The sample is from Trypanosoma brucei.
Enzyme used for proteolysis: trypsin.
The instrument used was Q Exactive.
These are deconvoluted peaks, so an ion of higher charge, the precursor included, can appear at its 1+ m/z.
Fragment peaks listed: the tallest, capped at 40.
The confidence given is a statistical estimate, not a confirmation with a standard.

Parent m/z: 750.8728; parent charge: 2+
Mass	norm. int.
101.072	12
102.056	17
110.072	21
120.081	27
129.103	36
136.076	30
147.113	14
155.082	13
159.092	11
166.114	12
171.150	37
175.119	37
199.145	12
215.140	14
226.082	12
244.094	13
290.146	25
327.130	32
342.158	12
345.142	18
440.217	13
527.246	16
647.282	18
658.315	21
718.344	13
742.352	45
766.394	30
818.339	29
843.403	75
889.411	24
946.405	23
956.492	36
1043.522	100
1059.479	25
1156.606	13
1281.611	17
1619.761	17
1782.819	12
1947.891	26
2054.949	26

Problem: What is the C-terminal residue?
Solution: R = arginine.

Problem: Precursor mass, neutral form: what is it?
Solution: Neutral mass: 1499.731 Da; formula: (m/z − 1.00728) × 2.

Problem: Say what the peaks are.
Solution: 1043.522 is y9 | 843.403 is y7 | 742.352 is y6 | 175.119 is y1 | 956.492 is y8 | 327.130 is b3-H2O | 136.076 is imm Y | 345.142 is b3 | 102.056 is a1 | 527.246 is b5-H2O | 215.140 is int(TL) | 1156.606 is y10 | 244.094 is b2 | 440.217 is b4-H2O | 226.082 is b2-H2O

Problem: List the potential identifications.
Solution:
- ENTLSITTTMAYR: 99%

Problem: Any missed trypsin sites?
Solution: No.